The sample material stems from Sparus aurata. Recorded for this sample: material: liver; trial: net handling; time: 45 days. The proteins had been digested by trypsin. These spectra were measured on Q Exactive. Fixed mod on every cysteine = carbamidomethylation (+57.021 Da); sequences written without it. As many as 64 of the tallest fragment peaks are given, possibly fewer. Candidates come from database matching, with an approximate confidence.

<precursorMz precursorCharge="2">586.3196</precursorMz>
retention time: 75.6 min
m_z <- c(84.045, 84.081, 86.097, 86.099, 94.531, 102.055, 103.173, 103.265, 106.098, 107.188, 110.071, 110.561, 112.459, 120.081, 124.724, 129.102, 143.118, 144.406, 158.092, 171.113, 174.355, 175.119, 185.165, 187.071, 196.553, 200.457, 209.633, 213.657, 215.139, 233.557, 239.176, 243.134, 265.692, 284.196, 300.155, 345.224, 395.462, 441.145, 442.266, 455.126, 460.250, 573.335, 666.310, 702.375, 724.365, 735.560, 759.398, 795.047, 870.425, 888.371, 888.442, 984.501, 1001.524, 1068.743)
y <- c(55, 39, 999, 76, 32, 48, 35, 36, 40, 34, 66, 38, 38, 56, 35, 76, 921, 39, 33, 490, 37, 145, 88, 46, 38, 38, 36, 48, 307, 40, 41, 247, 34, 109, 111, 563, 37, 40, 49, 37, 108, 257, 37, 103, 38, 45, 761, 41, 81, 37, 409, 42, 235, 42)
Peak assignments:
y1 +R 175.119
y3 +GI 345.224
y4 +D 460.250
y5 +L 573.335
y6 +E 702.375
y7 +G 759.398
y8 +E 888.442
y9 +L 1001.524
b2 +AV 171.113
b3 +L 284.196
y1-NH3 158.092
y8-H2O 870.425
y9-NH3 984.501
a2 143.118
int EG 187.071
int LE-CO 215.139
int LE 243.134
int LEG 300.155
Imm-E-H2O 84.045
Imm-L/I 86.097
Imm-E 102.055
Candidate: AVLEGELDGIR
Confidence in the match: confident
Modifications: none | Molecular formula: C50H86N14O18 | Calculated monoisotopic mass: 1170.6245 Da | Precursor error: +0.2 ppm | Bonds covered: 8 of 10 | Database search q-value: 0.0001 | Neutral mass: 1170.625 Da